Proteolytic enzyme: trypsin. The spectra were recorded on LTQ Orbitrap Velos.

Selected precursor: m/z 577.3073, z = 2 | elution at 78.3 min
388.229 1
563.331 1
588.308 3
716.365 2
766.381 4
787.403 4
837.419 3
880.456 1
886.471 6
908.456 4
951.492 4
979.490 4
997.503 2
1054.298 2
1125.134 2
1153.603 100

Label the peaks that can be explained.
* 388.229 = y4
* 588.308 = y6
* 716.365 = y7
* 787.403 = y8
* 886.471 = y9
* 766.381 = b7
* 837.419 = b8
* 908.456 = b9
* 979.490 = b10
* 880.456 = a9
* 951.492 = a10
* 1153.603 = precursor

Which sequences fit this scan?
(pyro)-QRVAQAEAAAR
Probability correct: 0.99

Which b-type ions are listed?
b7, b8, b9 and b10.

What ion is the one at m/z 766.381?
The signal at m/z 766.381 is annotated b7: the first 7 residues (QRVAQAE), charge 1+.